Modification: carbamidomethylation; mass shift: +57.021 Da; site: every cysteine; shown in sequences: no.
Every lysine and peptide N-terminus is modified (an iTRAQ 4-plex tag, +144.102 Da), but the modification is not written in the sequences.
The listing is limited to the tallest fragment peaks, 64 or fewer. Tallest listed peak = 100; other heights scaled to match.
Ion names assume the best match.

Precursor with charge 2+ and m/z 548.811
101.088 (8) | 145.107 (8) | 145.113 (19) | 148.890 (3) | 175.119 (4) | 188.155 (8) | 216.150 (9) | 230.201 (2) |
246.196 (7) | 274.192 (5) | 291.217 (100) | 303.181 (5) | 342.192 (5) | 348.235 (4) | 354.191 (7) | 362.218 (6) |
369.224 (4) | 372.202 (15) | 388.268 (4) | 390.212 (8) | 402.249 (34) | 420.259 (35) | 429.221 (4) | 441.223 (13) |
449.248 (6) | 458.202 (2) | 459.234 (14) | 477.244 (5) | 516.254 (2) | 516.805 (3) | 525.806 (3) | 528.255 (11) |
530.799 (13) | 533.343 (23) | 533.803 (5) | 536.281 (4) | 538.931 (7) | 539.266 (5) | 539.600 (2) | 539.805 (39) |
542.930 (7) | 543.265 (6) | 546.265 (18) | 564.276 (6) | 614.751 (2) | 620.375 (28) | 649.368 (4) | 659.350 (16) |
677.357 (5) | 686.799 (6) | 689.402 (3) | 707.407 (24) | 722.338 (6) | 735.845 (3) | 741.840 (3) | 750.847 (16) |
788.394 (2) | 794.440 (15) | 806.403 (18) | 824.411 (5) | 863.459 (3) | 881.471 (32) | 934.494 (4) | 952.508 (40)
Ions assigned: y1 +K 291.22; y2 +E 420.26; y3 +L 533.34; y4 +S 620.38; y5 +S 707.41; y6 +S 794.44; y7 +S 881.47; b2 +AS 303.18; b3 +S 390.21; b4 +S 477.24; b5 +S 564.28; b6 +L 677.36; b7 +E 806.40; y1-17 274.19; y2-18 402.25; y5-18 689.40; y7-18 863.46; b3-18 372.20; b4-18 459.23; b5-18 546.27; b6-18 659.35; b7-18 788.39; a1 188.16; a3 362.22; a4 449.25; a5 536.28; a6 649.37; parent-18^2 539.81
Putative peptide: ASSSSLEK
Assignment confidence: 0.90
Elemental formula: C40[13C]6H81N11[15N]2O17; Calculated mass: 1095.6015 Da; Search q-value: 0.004

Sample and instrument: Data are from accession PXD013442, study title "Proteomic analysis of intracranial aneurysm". The sample comes from Homo sapiens. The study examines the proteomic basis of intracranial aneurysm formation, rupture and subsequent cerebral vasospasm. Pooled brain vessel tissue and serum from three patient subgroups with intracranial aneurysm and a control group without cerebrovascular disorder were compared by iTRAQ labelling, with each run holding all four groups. The sample: material: brain vessel tissue; groups in itraq mix: control and three intracranial aneurysm subgroups (pooled). Digestion of the proteins employed trypsin. Acquisition details: instrument LTQ Orbitrap, fragmentation HCD.